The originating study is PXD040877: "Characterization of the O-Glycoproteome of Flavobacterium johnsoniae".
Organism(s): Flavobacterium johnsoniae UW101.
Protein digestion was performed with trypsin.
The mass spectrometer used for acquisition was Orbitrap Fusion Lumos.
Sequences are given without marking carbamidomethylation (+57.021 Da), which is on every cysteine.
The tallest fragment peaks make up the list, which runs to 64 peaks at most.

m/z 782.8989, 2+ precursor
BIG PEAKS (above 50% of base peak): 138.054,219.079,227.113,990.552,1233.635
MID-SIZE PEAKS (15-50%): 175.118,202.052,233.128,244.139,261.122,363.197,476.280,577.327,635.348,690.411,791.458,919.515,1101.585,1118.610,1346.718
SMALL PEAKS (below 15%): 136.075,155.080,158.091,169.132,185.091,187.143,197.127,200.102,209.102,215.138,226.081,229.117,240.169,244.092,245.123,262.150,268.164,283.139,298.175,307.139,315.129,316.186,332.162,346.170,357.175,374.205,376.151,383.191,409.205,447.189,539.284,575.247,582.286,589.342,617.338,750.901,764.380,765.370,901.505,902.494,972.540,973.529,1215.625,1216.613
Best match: AM[+15.9949]IDQAQTLTLTSR
Reliability: firm
Competing matches: none
Matched intensity: 66%
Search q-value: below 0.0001
Protein match: ornithine aminotransferase (Fjoh_4657, A5FAX1)
Neutral mass: 1563.783 Da
Residues whose order the peaks leave open: A1-M2
Peaks accounted for: 155.080 = b2-CH4SO, 158.091 = y1-NH3, 175.118 = y1, 187.143 = internal TL-CO, 197.127 = internal TL-H2O, 200.102 = internal QA, 215.138 = internal TL, 219.079 = b2, 229.117 = internal ID, 244.092 = internal DQ, 244.139 = y2-H2O, 245.123 = y2-NH3, 262.150 = y2, 268.164 = b3-CH4SO, 298.175 = internal TLT-H2O, 315.129 = internal DQA, 316.186 = internal TLT, 332.162 = b3, 346.170 = y3-NH3, 357.175 = internal IDQ, 363.197 = y3, 376.151 = internal M[+15.9949]ID, 383.191 = b4-CH4SO, 447.189 = b4, 476.280 = y4, 575.247 = b5, 577.327 = y5, 582.286 = b6-CH4SO, 690.411 = y6, 750.901 = p-CH4SO²⁺, 791.458 = y7, 901.505 = y8-H2O, 902.494 = y8-NH3, 919.515 = y8, 972.540 = y9-H2O, 973.529 = y9-NH3, 990.552 = y9, 1101.585 = y10-NH3, 1118.610 = y10, 1215.625 = y11-H2O, 1216.613 = y11-NH3, 1233.635 = y11, 1346.718 = y12